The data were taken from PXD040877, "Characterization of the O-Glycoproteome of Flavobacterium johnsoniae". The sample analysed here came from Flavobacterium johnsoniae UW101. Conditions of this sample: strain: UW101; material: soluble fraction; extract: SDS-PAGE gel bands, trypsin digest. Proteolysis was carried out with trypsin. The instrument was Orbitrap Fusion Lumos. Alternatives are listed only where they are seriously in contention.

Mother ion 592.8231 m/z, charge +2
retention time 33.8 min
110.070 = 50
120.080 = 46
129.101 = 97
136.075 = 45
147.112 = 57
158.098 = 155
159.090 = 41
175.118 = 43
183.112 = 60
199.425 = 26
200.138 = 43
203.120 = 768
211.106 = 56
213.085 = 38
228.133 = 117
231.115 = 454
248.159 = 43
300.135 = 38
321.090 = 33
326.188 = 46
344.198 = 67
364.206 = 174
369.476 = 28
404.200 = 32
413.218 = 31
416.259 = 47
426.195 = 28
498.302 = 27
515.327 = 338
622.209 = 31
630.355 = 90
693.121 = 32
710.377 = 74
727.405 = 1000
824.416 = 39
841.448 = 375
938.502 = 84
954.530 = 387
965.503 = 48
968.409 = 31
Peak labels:
  416.259 y3 +NVR[Dimethyl]
  515.327 y4 +V
  630.355 y5 +D
  727.405 y6 +P
  364.206 y6^2+
  841.448 y7 +N
  954.530 y8 +L
  231.115 b2 +MV
  344.198 b3 +L
  498.302 y4-NH3
  710.377 y6-NH3
  824.416 y7-NH3
  326.188 b3-H2O
  203.120 a2
  200.138 int LN-CO
  213.085 int PD
  228.133 int LN
  426.195 int NPDV
Shortlist:
- MVLNPDVNVR[Dimethyl]: less likely